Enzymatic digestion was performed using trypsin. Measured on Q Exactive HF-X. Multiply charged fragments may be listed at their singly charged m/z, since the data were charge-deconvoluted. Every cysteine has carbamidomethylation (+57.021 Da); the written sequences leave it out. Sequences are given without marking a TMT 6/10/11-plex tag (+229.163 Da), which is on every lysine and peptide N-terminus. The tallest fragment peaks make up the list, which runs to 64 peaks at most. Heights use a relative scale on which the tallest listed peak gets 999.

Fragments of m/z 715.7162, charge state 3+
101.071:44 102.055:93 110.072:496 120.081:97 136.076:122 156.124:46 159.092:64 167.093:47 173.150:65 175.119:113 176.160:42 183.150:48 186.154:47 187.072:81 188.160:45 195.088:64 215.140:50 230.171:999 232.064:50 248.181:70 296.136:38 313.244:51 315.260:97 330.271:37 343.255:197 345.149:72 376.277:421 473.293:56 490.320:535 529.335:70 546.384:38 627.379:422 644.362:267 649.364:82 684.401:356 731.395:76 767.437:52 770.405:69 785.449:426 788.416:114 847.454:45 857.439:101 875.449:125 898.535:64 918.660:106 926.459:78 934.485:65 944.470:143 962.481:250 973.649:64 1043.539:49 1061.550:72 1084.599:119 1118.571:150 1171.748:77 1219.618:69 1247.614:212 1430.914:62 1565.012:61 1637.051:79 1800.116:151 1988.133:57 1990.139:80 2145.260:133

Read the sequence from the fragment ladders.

Given a precursor m/z of 715.7162 and a charge of 3+, the neutral mass equals 2144.127 Da.

y ladder, read from the C-terminal end, beginning with water plus a proton (19.018):
y1 376.277: +357.259 = K(+229.16)
y2 490.320: +114.043 = N
y3 627.379: +137.059 = H
y4 684.401: +57.022 = G
y5 785.449: +101.048 = T
y6 898.535: +113.086 = L/I
y(n) 1084.599: +186.064 = a gap that fits W, or A + D, or E + G (order open)
From the last y ion up to MH+: 1060.54 = a gap (residues unknown)

We read the b series from the N-terminus, starting from a proton (1.007):
b1 343.255: +342.248 = L/I with the terminal +229.16
b2 529.335: +186.080 = W
b3 644.362: +115.027 = D
b4 731.395: +87.033 = S
b5 788.416: +57.021 = G
b6 875.449: +87.033 = S
b7 962.481: +87.032 = S
b8 1061.550: +99.069 = V
b9 1118.571: +57.021 = G
b10 1247.614: +129.043 = E

The matched peptide reads LWDSGSSVGEITGHNK and has a calculated mass of 2144.127 Da. Caveat: nothing in these steps tells L from I.

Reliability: near certain, 99%
Annotation:
376.277 → y1
490.320 → y2
627.379 → y3
684.401 → y4
785.449 → y5
898.535 → y6
1084.599 → y8
343.255 → b1
529.335 → b2
644.362 → b3
731.395 → b4
788.416 → b5
875.449 → b6
962.481 → b7
1061.550 → b8
1118.571 → b9
1247.614 → b10
473.293 → y2-17
767.437 → y5-18
770.405 → b5-18
857.439 → b6-18
944.470 → b7-18
1043.539 → b8-18
315.260 → a1
847.454 → a6
934.485 → a7
1219.618 → a10
167.093 → int(GH-28)
187.072 → int(GE)
195.088 → int(GH)
215.140 → int(IT)
296.136 → int(TGH)
102.055 → imm. E
110.072 → imm. H
159.092 → imm. W
230.171 → cleaved tag